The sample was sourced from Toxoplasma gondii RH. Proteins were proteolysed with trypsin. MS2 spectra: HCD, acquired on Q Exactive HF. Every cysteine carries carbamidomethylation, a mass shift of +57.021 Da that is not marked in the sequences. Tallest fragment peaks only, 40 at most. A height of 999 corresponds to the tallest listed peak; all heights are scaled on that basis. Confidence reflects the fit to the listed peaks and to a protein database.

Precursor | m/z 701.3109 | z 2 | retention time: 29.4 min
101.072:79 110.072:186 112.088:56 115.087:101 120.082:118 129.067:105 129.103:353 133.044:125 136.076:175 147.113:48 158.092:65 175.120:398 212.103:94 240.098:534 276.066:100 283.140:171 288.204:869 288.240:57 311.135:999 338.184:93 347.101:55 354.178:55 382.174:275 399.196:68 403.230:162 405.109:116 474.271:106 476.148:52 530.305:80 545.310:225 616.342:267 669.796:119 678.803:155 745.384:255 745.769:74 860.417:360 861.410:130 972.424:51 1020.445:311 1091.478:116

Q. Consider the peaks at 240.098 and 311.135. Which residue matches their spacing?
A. The match is alanine (A): gap 71.037, residue mass 71.037.

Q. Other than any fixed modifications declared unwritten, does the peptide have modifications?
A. Yep: cyclisation to pyroglutamate on the N-terminus.

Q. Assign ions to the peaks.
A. 101.072 is imm(Q); 112.088 is imm(R-NH3); 133.044 is imm(C(cam)); 158.092 is y1-NH3; 175.120 is y1; 212.103 is a2; 240.098 is b2; 276.066 is internal-CD; 283.140 is a3; 288.204 is y2; 311.135 is b3; 347.101 is internal-ACD; 354.178 is a4; 382.174 is b4; 403.230 is y3; 405.109 is internal-CDE; 474.271 is y4; 476.148 is internal-ACDE; 545.310 is y5; 616.342 is y6; 745.384 is y7; 860.417 is y8; 1020.445 is y9; 1091.478 is y10

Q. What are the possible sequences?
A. (pyro)-QQAACDEAAADLR - 99%

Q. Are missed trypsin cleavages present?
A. Missed cleavages: none.